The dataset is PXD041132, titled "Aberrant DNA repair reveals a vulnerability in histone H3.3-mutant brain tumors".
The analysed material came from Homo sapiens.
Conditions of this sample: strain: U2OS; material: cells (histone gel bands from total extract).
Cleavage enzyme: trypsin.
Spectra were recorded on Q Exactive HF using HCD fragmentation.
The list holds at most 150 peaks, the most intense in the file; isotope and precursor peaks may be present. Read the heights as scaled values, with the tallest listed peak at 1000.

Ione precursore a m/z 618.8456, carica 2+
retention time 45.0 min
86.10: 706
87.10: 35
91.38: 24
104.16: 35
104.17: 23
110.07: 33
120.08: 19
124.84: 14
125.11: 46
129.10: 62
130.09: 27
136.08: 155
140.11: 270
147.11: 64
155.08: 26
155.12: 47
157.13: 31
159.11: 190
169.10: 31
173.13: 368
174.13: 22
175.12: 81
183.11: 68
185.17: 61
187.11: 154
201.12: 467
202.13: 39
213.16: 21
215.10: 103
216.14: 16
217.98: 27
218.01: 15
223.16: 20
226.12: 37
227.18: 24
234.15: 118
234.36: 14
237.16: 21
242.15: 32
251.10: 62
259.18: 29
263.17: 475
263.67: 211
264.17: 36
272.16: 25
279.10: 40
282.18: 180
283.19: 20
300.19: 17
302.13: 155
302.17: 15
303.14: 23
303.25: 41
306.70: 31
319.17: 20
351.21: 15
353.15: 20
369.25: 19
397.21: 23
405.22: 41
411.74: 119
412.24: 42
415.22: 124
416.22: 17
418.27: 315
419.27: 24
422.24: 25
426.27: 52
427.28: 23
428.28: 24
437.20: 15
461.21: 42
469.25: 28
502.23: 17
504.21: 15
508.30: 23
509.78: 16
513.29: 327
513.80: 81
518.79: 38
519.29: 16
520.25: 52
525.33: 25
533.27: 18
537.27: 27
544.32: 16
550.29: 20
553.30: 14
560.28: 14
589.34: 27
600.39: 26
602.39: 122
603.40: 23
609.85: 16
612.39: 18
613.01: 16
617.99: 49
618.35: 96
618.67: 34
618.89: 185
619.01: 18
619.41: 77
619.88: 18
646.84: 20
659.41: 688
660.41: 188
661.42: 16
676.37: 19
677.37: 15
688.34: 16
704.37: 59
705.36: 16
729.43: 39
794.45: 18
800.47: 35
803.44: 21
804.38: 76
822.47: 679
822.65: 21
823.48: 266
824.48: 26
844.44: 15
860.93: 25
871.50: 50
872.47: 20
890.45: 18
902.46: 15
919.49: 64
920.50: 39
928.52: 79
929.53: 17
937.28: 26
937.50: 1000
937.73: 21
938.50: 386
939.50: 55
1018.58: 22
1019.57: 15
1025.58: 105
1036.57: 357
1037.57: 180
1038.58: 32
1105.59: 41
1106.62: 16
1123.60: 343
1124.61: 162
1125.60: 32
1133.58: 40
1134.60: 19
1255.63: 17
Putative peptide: LSVDYGK[Propionyl]K[Propionyl]SK
Certainty: fairly high
Elemental formula: C56H93N13O18; Mass error: +0.4 ppm; Share of listed intensity explained: 69%; Cleavages seen: 9 of 9; Neutral mass: 1235.677 Da
Annotated peaks: y1+ +K (147.11); y2+ +S (234.15); y3+ +K[Propionyl] (418.27); y4+ +K[Propionyl] (602.39); y5+ +G (659.41); y6+ +Y (822.47); y6++ (411.74); y7+ +D (937.50); y7++ (469.25); y8+ +V (1036.57); y8++ (518.79); y9+ +S (1123.60); b2+ +LS (201.12); b3+ +V (300.19); b4+ +D (415.22); y1-H2O+ (129.10); y1-NH3+ (130.09); y2-H2O+ (216.14); y7-H2O+ (919.49); y8-H2O++ (509.78); y9-H2O+ (1105.59); y9-H2O++ (553.30); b2-H2O+ (183.11); b3-H2O+ (282.18); b4-H2O+ (397.21); b5-H2O+ (560.28); a2+ (173.13); int SV-CO (159.11); int SV-H2O (169.10); int SV (187.11); int VD (215.10); int GK[Propionyl] (242.15); int DY-CO (251.10); int K[Propionyl]S (272.16); int DY (279.10); int SVD (302.13); int K[Propionyl]K[Propionyl] (369.25); int YGK[Propionyl] (405.22); int GK[Propionyl]K[Propionyl] (426.27); int DYGK[Propionyl] (520.25); int YGK[Propionyl]K[Propionyl] (589.34); imm(L/I) (86.10); imm(Y) (136.08); imm(L/I) isotope (87.10); a2+ isotope (174.13); b2+ isotope (202.13); b3-H2O+ isotope (283.19); int SVD isotope (303.14); y6++ isotope (412.24); b4+ isotope (416.22); y3+ isotope (419.27); int GK[Propionyl]K[Propionyl] isotope (427.28); y8++ isotope (519.29); y4+ isotope (603.40); y5+ isotope (660.41); y5+ 2nd isotope (661.42); y6+ isotope (823.48); y6+ 2nd isotope (824.48); y7-H2O+ isotope (920.50); y7+ isotope (938.50); y8+ isotope (1037.57); y8+ 2nd isotope (1038.58); y9+ isotope (1124.61); y9+ 2nd isotope (1125.60)